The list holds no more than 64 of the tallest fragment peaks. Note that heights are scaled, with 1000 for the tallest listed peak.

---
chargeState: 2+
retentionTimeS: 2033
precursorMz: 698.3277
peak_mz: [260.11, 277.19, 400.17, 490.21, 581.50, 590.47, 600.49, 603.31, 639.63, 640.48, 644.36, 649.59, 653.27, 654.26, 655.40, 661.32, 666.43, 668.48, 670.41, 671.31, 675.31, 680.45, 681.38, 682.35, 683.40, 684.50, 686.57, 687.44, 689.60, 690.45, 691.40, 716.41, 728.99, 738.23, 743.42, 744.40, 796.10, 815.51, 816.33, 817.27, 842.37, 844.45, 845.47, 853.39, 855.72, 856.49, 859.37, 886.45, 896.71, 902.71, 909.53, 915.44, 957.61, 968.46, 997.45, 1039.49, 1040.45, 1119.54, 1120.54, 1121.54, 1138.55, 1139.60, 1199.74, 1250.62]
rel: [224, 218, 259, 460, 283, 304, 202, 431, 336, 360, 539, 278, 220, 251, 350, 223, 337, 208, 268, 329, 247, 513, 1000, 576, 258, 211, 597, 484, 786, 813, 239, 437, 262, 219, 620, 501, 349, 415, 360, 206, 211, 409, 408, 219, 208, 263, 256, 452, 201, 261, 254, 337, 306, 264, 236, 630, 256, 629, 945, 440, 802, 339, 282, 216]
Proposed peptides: {"FEDC[+57.0215]TGPETVIK": "very likely, 90%"}
PTMs: carbamidomethylation on C4 | Monoisotopic mass: 1394.6388 Da | Mass error: +1.5 ppm | Share of listed intensity explained: 16% | Backbone bonds with an ion: 5 of 11 | Organism: Chlamydomonas reinhardtii | Observed mass: 1394.641 Da
Assignments: 260.11 is y2; 277.19 is b2; 653.27 is b5; 668.48 is y6-H2O; 686.57 is y6; 689.60 is precursor-H2O²⁺; 743.42 is y7; 844.45 is y8; 1119.54 is y10

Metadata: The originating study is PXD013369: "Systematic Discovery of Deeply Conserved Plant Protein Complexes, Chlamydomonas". Species of origin: Chlamydomonas reinhardtii. Protein cleavage by trypsin. Fragmentation mode: CID. Fragment m/z values are accurate only to about 0.5.